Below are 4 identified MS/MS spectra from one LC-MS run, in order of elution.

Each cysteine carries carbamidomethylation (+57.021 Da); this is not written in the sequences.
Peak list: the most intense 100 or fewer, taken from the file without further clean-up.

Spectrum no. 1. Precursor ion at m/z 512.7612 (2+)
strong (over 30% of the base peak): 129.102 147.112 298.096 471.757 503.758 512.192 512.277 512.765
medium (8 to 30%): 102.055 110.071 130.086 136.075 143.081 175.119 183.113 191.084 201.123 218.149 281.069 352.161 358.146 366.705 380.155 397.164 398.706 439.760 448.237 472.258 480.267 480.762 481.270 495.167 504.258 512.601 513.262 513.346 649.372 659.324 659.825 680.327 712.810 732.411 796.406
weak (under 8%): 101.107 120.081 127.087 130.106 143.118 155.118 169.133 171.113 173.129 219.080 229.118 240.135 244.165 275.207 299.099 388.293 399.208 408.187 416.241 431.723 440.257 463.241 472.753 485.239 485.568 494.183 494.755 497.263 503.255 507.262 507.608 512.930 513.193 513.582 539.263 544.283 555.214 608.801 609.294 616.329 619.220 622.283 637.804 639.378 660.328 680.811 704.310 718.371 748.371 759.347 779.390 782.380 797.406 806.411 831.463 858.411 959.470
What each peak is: 101.11 [immonium K]; 102.06 [a1]; 129.10 [y1-18]; 130.09 [y1-17]; 130.11 [y1-18 iso1]; 147.11 [y1]; 201.12 [a2]; 229.12 [b2]; 275.21 [y2]; 358.15 [b3-18]; 366.71 [y6-64^2+]; 388.29 [y3]; 398.71 [y6^2+]; 399.21 [y6^2+ iso1]; 416.24 [y7-64^2+]; 448.24 [y7^2+]; 480.76 [parent-64^2+]; 503.76 [parent-18^2+]; 504.26 [parent-18^2+ iso1]; 512.77 [parent^2+]; 513.26 [parent^2+ iso1]; 619.22 [b5-18]; 649.37 [y5]; 732.41 [y6-64]; 796.41 [y6]; 797.41 [y6 iso1]
Candidates, best first: {"EVM[Oxidation]NM[Oxidation]LKK": "firm, 99%"}
Mods: oxidation on M3 and oxidation on M5; Formula: C42H77N11O14S2; Calculated mass: 1023.5093 Da; Bond coverage: 6 of 7; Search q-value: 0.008

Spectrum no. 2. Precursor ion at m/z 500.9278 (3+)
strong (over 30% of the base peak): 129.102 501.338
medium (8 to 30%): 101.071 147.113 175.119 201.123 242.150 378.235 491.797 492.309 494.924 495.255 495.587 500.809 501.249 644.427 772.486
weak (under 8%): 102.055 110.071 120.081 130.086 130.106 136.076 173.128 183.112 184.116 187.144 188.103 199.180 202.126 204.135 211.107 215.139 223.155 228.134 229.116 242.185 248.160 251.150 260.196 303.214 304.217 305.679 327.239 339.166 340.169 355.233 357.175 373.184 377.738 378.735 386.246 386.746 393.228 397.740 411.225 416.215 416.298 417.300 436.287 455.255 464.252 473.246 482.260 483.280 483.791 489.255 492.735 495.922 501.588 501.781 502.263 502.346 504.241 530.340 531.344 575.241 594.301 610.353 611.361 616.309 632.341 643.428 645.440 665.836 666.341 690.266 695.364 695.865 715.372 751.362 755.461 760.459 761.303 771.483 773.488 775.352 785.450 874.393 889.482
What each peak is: 101.07 [a1]; 129.10 [y1-18]; 130.09 [y1-17]; 130.11 [y1-18 iso1]; 136.08 [immonium Y]; 147.11 [y1]; 248.16 [y2]; 305.68 [y5^2+]; 397.74 [y7^2+]; 411.23 [y3]; 455.26 [y8^2+]; 464.25 [y4-18]; 482.26 [y4]; 494.92 [parent-18^3+]; 495.26 [parent-17^3+]; 495.59 [parent-17^3+ iso1]; 495.92 [parent-17^3+ iso2]; 575.24 [b5-17]; 594.30 [y10^2+]; 610.35 [y5]; 611.36 [y5 iso1]; 690.27 [b6-17]; 761.30 [b7-17]; 874.39 [b8-17]
Candidates, best first: {"QGKYDDAIKAYTK": "firm, 99%"}
Mods: none; Formula: C67H105N17O22; Calculated mass: 1499.7620 Da; Bond coverage: 8 of 12; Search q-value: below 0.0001

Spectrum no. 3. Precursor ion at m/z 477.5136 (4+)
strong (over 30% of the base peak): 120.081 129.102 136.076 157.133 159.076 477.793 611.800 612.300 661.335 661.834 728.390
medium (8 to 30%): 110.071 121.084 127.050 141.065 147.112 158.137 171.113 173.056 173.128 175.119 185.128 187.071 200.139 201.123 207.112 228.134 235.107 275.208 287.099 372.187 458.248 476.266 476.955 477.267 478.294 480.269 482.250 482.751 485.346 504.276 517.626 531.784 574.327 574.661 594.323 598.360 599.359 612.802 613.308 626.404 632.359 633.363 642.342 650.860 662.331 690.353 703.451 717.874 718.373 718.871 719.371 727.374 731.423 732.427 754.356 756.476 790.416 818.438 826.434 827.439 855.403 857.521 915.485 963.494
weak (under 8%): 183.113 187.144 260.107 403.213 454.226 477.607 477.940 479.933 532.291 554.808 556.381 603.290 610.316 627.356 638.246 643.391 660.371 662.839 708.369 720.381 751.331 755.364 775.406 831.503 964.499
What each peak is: 110.07 [immonium H]; 159.08 [a2]; 175.12 [y1]; 187.07 [b2]; 458.25 [y9^2+]; 479.93 [y14^3+]; 480.27 [y14^3+ iso1]; 504.28 [y4]; 517.63 [y15^3+]; 574.33 [y17^3+]; 574.66 [y17^3+ iso1]; 594.32 [y12^2+]; 650.86 [y13^2+]; 660.37 [y6]; 818.44 [y8]; 915.49 [y9]
Candidates, best first: {"DAGLLHISGKPSAGVSLER": "good, 90%"}
Mods: none; Formula: C82H139N25O27; Calculated mass: 1906.0272 Da; Bond coverage: 10 of 18; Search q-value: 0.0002; From protein: Insulinase family protein (DWX27_10750, A0AAQ0LMH3)

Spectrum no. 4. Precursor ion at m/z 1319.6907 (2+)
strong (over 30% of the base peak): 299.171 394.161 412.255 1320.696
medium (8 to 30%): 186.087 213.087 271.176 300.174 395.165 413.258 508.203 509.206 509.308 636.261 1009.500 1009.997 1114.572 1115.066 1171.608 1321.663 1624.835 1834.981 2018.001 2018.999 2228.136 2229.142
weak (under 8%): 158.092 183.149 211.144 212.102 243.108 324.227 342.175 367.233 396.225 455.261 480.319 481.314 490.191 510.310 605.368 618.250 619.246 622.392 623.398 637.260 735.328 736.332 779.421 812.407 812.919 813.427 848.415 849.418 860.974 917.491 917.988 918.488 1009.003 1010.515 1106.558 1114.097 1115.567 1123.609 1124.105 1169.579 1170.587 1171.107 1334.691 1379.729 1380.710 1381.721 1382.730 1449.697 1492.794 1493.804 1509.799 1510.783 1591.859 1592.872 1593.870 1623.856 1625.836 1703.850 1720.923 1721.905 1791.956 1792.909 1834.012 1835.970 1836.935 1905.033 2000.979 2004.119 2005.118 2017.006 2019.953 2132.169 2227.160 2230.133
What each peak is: 158.09 [a2]; 183.15 [LP-28 internal]; 186.09 [b2]; 211.14 [LP internal]; 212.10 [NP internal]; 213.09 [PD internal]; 243.11 [QN internal]; 271.18 [a3]; 299.17 [b3]; 300.17 [b3 iso1]; 324.23 [LLP internal]; 342.18 [VQN internal]; 394.16 [y3]; 395.17 [y3 iso1]; 412.26 [b4]; 413.26 [b4 iso1]; 455.26 [LVQN internal]; 481.31 [a5]; 490.19 [y4-18]; 508.20 [y4]; 509.21 [y4 iso1]; 509.31 [b5]; 510.31 [b5 iso1]; 605.37 [b6-17]; 618.25 [y5-18]; 622.39 [b6]; 623.40 [b6 iso1]; 636.26 [y5]; 637.26 [y5 iso1]; 735.33 [y6]; 736.33 [y6 iso1]; 848.42 [y7]; 849.42 [y7 iso1]; 1009.00 [y18^2+]; 1114.10 [b21-18^2+]
Candidates, best first: {"NALLPLPQTEIDKSNGVLVQNPDY": "firm, 99%"}
Mods: none; Formula: C117H188N30O39; Calculated mass: 2637.3650 Da; Bond coverage: 10 of 23; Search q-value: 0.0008

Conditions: The protease here was trypsin. Peptides were fragmented with HCD and the spectra were recorded on Orbitrap Exploris 480.